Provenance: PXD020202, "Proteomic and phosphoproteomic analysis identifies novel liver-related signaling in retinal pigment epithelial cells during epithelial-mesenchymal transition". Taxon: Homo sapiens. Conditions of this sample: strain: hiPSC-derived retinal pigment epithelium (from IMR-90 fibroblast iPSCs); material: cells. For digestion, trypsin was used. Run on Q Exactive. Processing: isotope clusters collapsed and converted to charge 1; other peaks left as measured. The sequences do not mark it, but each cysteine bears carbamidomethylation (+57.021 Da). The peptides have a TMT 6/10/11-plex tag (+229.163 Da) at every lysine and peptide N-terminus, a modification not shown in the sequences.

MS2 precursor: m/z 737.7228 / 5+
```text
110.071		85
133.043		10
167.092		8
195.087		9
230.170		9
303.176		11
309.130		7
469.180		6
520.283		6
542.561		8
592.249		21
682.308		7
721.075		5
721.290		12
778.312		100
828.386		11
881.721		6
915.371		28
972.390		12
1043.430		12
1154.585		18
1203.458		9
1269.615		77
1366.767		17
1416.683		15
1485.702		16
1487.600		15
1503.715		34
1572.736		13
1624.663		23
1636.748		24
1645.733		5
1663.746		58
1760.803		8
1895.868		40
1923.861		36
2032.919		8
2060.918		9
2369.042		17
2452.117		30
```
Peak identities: [(778.312, "y7"), (110.071, "imm. H"), (1269.615, "b6"), (1663.746, "b9"), (1895.868, "a11"), (1923.861, "b11"), (1503.715, "b8"), (915.371, "y8"), (1624.663, "y15"), (592.249, "y5"), (1154.585, "b5"), (2369.042, "b15"), (1485.702, "b8-H2O"), (1487.600, "y14"), (1416.683, "b7"), (721.290, "y6"), (972.390, "y9"), (1043.430, "y10"), (303.176, "y3"), (133.043, "imm. C(cam)"), (195.087, "internal HG"), (230.170, "intact tag"), (2060.918, "b12"), (1203.458, "y11"), (2032.919, "a12"), (167.092, "internal HG-CO"), (1760.803, "b10"), (682.308, "b3"), (309.130, "internal HGN"), (520.283, "b4^2"), (1645.733, "b9-H2O")]
First choice: YCEKDDFSCPYHHGNLCAGHGECEAGR
Estimated probability: 99%
Lower-ranked matches: none close
Modified residues: only the fixed ones
Formula: C148[13C]8H228N44[15N]2O50S4
Bond coverage: 20 of 26
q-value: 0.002
Source protein: Integrin beta-8 (ITGB8, P26012)
Taxon: Homo sapiens
Observed mass: 3683.578 Da